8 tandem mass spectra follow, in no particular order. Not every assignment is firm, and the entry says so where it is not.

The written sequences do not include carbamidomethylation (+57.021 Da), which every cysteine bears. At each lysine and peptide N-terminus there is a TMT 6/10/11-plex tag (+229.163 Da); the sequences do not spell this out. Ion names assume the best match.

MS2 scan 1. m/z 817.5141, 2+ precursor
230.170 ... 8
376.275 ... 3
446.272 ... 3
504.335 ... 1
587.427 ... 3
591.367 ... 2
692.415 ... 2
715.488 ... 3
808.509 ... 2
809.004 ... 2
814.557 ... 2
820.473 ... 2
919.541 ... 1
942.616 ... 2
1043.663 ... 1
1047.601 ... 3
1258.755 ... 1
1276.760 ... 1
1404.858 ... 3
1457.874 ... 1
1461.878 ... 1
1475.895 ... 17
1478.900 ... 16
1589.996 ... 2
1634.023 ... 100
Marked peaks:
376.28 y(1) +K
504.34 y(2) +Q
591.37 y(3) +S
692.42 y(4) +T
820.47 y(5) +Q
919.54 y(6) +V
1047.60 y(7) +Q
587.43 b(1) +K
715.49 b(2) +Q
814.56 b(3) +V
942.62 b(4) +Q
1043.66 b(5) +T
1258.76 b(7) +SQ
808.51 parent-H2O 2+
809.00 parent-NH3 2+
1634.02 parent
230.17 whole tag
ID: KQVQTSQK 99%
Calculated mass: 1633.0131 Da
Error: +0.3 ppm
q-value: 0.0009
Residues the ladder does not order: none

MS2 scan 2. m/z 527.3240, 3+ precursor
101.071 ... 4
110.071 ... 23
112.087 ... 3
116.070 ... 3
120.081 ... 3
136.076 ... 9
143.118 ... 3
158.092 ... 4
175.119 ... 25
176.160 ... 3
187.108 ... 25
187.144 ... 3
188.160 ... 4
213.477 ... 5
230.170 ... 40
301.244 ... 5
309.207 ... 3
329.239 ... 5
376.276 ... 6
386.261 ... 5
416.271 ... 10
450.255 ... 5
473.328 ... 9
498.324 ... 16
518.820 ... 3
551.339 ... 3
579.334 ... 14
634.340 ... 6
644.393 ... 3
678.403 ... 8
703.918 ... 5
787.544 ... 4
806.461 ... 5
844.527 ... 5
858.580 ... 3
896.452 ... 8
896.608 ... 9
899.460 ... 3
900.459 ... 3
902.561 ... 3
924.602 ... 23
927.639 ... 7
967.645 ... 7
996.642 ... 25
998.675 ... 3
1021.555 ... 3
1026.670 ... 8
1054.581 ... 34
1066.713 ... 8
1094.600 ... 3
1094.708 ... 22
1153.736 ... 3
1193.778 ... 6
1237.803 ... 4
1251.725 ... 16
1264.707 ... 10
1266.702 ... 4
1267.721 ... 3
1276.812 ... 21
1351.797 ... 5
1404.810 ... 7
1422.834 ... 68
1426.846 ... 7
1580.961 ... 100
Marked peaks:
175.12 y(1) +R
902.56 y(5)
1251.73 y(8) +SYV
329.24 b(1) +V
416.27 b(2) +S
579.33 b(3) +Y
678.40 b(4) +V
806.46 b(5) +Q
1276.81 b(7) +LK
158.09 y(1)-NH3
644.39 y(3)-NH3
301.24 a(1)
551.34 a(3)
101.07 imm(Q)
112.09 imm(R-NH3)
136.08 imm(Y)
230.17 whole tag
ID: VSYVQLKER 99%
Calculated mass: 1578.9499 Da
Error: +0.2 ppm
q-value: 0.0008
Residues the ladder does not order: L6-K7

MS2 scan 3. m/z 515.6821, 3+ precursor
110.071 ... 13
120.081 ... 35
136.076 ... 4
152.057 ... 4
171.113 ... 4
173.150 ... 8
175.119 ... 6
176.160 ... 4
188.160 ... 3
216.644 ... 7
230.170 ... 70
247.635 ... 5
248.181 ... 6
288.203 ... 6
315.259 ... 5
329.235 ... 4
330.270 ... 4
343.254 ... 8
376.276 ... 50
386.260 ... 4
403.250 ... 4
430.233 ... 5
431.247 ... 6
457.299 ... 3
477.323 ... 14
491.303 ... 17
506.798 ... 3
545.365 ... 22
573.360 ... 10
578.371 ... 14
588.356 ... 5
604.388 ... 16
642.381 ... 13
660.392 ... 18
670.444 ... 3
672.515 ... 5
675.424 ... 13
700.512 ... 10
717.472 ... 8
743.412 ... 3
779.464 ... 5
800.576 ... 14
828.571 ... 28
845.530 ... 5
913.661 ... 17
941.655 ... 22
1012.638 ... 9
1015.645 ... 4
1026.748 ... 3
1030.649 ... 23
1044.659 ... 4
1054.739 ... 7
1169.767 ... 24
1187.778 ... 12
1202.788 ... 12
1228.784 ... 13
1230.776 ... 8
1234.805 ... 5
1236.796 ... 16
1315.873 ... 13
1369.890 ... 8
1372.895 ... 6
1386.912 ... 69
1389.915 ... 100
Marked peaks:
376.28 y(1) +K
491.30 y(2) +D
604.39 y(3) +I
717.47 y(4) +L
845.53 y(5) +Q
1202.79 y(6) +K
343.25 b(1) +L
700.51 b(2) +K
828.57 b(3) +Q
941.66 b(4) +L
1054.74 b(5) +I
1169.77 b(6) +D
315.26 a(1)
672.52 a(2)
800.58 a(3)
913.66 a(4)
1026.75 a(5)
230.17 whole tag
ID: LKQLIDK 99%
Calculated mass: 1544.0270 Da
Error: -1.6 ppm
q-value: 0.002
Residues the ladder does not order: none

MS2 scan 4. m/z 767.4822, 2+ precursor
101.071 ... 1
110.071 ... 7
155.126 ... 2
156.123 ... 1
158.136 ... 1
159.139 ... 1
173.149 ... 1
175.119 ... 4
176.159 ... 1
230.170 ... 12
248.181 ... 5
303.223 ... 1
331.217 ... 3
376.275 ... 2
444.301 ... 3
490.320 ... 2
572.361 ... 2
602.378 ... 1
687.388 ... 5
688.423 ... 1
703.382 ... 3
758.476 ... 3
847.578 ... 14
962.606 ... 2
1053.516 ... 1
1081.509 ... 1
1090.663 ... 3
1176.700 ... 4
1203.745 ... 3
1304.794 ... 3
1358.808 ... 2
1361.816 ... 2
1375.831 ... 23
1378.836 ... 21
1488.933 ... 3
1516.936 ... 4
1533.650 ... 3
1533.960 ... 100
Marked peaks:
376.28 y(1) +K
490.32 y(2) +N
847.58 y(3) +K
962.61 y(4) +D
1090.66 y(5) +Q
1203.75 y(6) +I
602.38 y(6) 2+
331.22 b(1) +T
444.30 b(2) +I
572.36 b(3) +Q
687.39 b(4) +D
303.22 a(1)
758.48 parent-H2O 2+
1533.96 parent
101.07 imm(Q)
230.17 whole tag
ID: TIQDKNK 99%
Calculated mass: 1532.9495 Da
Error: +0.2 ppm
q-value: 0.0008
Residues the ladder does not order: none

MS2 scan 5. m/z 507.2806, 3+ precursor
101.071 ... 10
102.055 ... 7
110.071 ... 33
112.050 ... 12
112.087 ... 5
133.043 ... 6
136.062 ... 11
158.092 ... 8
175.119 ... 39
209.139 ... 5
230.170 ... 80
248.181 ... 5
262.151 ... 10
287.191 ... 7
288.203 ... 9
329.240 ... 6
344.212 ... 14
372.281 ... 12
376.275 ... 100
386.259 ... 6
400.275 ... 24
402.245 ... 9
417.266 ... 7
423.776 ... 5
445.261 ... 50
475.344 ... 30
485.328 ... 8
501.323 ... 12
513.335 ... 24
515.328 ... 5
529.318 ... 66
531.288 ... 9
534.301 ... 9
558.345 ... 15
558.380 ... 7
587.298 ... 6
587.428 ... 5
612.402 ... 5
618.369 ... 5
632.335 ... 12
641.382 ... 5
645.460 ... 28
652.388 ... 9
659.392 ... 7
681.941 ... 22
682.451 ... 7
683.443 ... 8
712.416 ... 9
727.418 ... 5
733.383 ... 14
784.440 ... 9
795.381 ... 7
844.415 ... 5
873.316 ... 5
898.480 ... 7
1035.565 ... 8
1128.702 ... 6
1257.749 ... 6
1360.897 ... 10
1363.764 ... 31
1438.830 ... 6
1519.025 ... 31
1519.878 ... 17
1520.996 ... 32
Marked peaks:
175.12 y(1) +R
288.20 y(2) +L
402.25 y(3) +N
531.29 y(4) +E
632.34 y(5) +T
733.38 y(6) +T
344.21 b(1) +N
445.26 b(2) +T
558.35 b(3) +L
659.39 b(4) +T
158.09 y(1)-NH3
844.42 y(7)-NH3
641.38 b(4)-H2O
417.27 a(2)
101.07 imm(Q)
102.06 imm(E)
112.09 imm(R-NH3)
230.17 whole tag
ID: NTLTQTTENLR 99%
Calculated mass: 1518.8205 Da
Error: -0.3 ppm
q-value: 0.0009
Residues the ladder does not order: none

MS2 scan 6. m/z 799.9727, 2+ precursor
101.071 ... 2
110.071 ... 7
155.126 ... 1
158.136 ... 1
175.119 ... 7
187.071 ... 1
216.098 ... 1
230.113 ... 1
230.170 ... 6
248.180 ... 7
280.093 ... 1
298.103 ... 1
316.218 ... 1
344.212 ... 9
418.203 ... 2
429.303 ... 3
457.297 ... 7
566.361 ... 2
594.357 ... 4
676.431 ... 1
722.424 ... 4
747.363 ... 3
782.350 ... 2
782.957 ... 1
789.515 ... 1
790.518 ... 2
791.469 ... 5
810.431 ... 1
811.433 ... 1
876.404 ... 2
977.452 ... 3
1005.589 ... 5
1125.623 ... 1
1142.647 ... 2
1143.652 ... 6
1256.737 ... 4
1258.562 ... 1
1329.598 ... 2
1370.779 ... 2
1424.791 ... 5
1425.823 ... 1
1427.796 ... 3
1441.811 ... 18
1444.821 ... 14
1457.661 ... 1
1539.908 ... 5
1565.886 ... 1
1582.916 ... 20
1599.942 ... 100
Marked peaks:
175.12 y(1) +R
676.43 y(4) +SGK
789.52 y(5) +I
1005.59 y(7) +SE
1142.65 y(8) +H
344.21 b(1) +N
457.30 b(2) +L
594.36 b(3) +H
810.43 b(5) +SE
1125.62 y(8)-NH3
316.22 a(1)
429.30 a(2)
566.36 a(3)
110.07 imm(H)
230.17 whole tag
ID: NLHSEISGKR 99%
Calculated mass: 1597.9306 Da
Error: +0.2 ppm
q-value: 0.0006
Residues the ladder does not order: S4-E5, S7-K9

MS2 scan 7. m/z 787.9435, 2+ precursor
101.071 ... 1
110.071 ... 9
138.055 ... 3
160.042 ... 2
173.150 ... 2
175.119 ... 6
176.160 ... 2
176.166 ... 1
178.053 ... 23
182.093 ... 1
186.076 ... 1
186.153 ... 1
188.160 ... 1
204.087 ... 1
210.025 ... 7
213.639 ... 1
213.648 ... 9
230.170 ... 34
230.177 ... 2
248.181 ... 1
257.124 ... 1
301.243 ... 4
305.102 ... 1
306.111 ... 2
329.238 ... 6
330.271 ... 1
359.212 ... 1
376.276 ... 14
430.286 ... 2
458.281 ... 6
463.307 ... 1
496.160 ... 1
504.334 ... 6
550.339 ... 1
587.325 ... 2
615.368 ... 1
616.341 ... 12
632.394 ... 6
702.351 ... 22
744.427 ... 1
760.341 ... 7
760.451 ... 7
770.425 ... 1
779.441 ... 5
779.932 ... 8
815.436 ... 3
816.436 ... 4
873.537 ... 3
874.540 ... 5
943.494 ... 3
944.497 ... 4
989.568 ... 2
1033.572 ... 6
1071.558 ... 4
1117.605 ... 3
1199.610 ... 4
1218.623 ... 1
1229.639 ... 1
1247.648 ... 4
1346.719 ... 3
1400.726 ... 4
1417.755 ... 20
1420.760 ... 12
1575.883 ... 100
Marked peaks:
376.28 y(1) +K
504.33 y(2) +Q
632.39 y(3) +Q
760.45 y(4) +Q
873.54 y(5) +I
1117.61 y(7) +ED
329.24 b(1) +V
458.28 b(2) +E
587.33 b(3) +E
702.35 b(4) +D
815.44 b(5) +I
943.49 b(6) +Q
1071.56 b(7) +Q
1199.61 b(8) +Q
615.37 y(3)-NH3
301.24 a(1)
430.29 a(2)
101.07 imm(Q)
230.17 whole tag
ID: VEEDIQQQK 99%
Calculated mass: 1573.8717 Da
Error: +0.5 ppm
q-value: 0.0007
Residues the ladder does not order: none

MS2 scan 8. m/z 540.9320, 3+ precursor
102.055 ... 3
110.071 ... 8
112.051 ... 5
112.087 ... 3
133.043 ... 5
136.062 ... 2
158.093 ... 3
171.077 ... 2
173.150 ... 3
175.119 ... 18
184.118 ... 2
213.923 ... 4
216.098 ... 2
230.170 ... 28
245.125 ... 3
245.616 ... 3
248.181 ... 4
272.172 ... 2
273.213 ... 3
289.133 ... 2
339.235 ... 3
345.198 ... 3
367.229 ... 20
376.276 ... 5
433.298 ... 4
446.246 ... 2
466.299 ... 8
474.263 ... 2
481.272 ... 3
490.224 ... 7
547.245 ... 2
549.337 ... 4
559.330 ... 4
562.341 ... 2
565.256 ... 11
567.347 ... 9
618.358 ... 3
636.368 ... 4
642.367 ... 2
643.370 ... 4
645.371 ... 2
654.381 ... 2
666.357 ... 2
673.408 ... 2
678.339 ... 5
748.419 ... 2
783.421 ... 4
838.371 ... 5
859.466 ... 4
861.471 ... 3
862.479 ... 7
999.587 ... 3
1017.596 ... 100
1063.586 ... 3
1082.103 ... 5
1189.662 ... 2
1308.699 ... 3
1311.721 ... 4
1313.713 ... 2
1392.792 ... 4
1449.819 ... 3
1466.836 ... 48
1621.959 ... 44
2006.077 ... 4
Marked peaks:
175.12 y(1) +R
565.26 y(4) +GWM[Oxidation]
678.34 y(5) +L
838.37 y(6) +C
367.23 b(1) +H
184.12 b(1) 2+
466.30 b(2) +V
567.35 b(3) +T
654.38 b(4) +S
783.42 b(5) +E
158.09 y(1)-NH3
490.22 y(3)-H2O
547.25 y(4)-H2O
549.34 b(3)-H2O
636.37 b(4)-H2O
339.24 a(1)
102.06 imm(E)
110.07 imm(H)
112.09 imm(R-NH3)
133.04 imm(C(cam))
230.17 whole tag
ID: HVTSECLGWM[Oxidation]R 80%; or HVTSECLGW[Oxidation]MR 20%

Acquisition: Species of origin: Homo sapiens. For digestion, trypsin was used. Acquisition was done on Q Exactive HF-X. Fragment m/z values are singly charged equivalents where a charge could be assigned, and as recorded otherwise.